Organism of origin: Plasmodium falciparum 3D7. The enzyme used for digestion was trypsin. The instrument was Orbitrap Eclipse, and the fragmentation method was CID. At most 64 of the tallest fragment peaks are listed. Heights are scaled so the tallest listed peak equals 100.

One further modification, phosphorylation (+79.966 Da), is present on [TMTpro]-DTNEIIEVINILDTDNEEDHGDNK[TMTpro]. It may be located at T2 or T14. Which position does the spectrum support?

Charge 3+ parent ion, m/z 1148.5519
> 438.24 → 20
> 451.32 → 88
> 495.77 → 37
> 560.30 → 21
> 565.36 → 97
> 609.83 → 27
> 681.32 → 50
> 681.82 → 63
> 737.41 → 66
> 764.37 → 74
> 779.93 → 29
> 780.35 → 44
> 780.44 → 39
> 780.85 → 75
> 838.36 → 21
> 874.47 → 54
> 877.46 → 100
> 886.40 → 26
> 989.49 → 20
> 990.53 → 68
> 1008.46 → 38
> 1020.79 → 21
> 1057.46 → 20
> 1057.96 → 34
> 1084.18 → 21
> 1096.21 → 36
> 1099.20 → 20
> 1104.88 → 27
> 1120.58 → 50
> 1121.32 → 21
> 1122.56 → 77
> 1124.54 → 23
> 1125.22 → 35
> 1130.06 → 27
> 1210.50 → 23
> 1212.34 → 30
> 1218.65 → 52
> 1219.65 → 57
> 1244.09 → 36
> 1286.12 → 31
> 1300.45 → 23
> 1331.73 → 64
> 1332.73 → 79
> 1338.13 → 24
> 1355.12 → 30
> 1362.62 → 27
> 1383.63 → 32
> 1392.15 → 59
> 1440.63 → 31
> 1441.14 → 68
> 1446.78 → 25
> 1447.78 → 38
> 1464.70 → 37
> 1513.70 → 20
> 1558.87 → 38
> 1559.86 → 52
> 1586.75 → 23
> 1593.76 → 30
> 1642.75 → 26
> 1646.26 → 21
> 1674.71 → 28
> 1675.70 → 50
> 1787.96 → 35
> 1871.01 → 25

It is on T14, making the peptide [TMTpro]-DTNEIIEVINILDT[Phospho]DNEEDHGDNK[TMTpro]. For b4 at 764.37, b5 at 877.46 and b6 at 990.53, T14 gives a match and placement on T2 gives none.

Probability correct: 0.99
Peak identities: {"y1": 451.32, "y2": 565.36, "y9++": 681.32, "y9++ M+1": 681.82, "y4": 737.41, "b4": 764.37, "y11-H3PO4++": 780.35, "y11-H3PO4++ M+1": 780.85, "y5": 874.47, "b5": 877.46, "y6": 989.49, "b6": 990.53, "b8": 1218.65, "b8 M+1": 1219.65, "b9": 1331.73, "b9 M+1": 1332.73, "b11": 1558.87, "b11 M+1": 1559.86, "y12-H3PO4": 1674.71, "y12-H3PO4 M+1": 1675.70}